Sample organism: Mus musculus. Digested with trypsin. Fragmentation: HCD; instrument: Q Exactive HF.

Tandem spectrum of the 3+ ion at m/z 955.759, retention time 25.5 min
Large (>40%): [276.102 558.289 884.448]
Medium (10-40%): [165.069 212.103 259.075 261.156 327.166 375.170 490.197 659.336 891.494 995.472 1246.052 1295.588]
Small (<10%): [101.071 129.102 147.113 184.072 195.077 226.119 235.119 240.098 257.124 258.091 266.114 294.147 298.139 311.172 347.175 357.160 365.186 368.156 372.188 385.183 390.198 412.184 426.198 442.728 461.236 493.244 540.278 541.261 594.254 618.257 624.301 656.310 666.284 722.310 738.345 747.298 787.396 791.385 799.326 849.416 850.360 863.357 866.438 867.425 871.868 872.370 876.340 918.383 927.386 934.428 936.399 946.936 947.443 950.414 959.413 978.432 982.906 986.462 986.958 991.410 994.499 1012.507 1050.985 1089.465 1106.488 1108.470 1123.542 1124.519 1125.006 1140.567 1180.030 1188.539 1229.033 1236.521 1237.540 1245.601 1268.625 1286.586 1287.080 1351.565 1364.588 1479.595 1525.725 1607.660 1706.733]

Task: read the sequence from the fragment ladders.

The 3+ precursor ion, m/z 955.759, has neutral mass 2864.255 Da.

y ladder, starting at 19.018 for water plus a proton, read from the C-terminus:
y1 147.113: +128.095 = K
y2 261.156: +114.043 = N
y3 390.198: +129.042 = E
y4 461.236: +71.038 = A
y5 558.289: +97.053 = P
y6 659.336: +101.047 = T
y7 787.396: +128.060 = Q
y8 884.448: +97.052 = P
y9 1012.507: +128.059 = Q
y10 1140.567: +128.060 = Q
y11 1268.625: +128.058 = Q
y13 1525.725: +257.100 = a gap that fits A + W, or C(+57.02) + P, or E + Q (order open)
Subtract the last y ion from the whole peptide (MH+): 1339.54 = a gap that this step does not resolve

b series, N-terminal residue first, counted from a proton (1.007):
b2 276.102: +275.095 = a gap that fits M(+15.99) + Q (order open)
b3 375.170: +99.068 = V
b4 490.197: +115.027 = D
b5 618.257: +128.060 = Q
b6 747.298: +129.041 = E
b7 876.340: +129.042 = E

Across the two ladders, b 876.340 to the complement of y 1525.725: 464.20 = a gap that this step does not resolve

What the steps support is (275.095 Da)VDQEE(464.20 Da)(257.100 Da)QQQPQTPAENK; they leave the rest open.

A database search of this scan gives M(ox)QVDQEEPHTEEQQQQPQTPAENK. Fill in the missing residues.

M(ox)Q accounts for the 275.095 gap (calc. 275.094).
PHTE accounts for the 464.20 gap (calc. 464.202).
EQ accounts for the 257.100 gap (calc. 257.101).
The peptide's calculated mass is 2864.252 Da.

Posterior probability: 99%
Matched peaks:
101.071	Q immonium
129.102	y(1)-18
147.113	y(1)
212.103	b(2)-64
226.119	int. QP
235.119	int. PH
257.124	int. QQ
258.091	b(2)-18
259.075	b(2)-17
261.156	y(2)
276.102	b(2)
298.139	int. PAE
311.172	b(3)-64
327.166	int. PQT
347.175	a(3)
357.160	b(3)-18
368.156	int. HTE
372.188	y(3)-18
375.170	b(3)
385.183	int. QQQ
390.198	y(3)
412.184	int. PAEN
426.198	b(4)-64
442.728	y(8)^2+
461.236	y(4)
490.197	b(4)
540.278	y(5)-18
541.261	y(5)-17
558.289	y(5)
594.254	int. PHTEE
618.257	b(5)
624.301	int. PQTPAE
659.336	y(6)
722.310	int. PHTEEQ
747.298	b(6)
787.396	y(7)
799.326	b(13)^2+
863.357	b(14)^2+
866.438	y(8)-18
867.425	y(8)-17
876.340	b(7)
884.448	y(8)
918.383	b(15)-18^2+
927.386	b(15)^2+
934.428	prec-64^3+
946.936	y(16)^2+
947.443	y(16)^2+ iso1
982.906	b(16)-17^2+
986.462	y(17)-18^2+
986.958	y(17)-17^2+
991.410	b(16)^2+
994.499	y(9)-18
995.472	y(17)^2+
1012.507	y(9)
1050.985	y(18)-18^2+
1123.542	y(10)-17
1124.519	y(19)^2+
1140.567	y(10)
1180.030	y(20)-17^2+
1188.539	y(20)^2+
1237.540	y(21)-17^2+
1246.052	y(21)^2+
1268.625	y(11)
1286.586	y(22)-18^2+
1287.080	y(22)-17^2+
1295.588	y(22)^2+
1351.565	b(23)-17^2+
1525.725	y(13)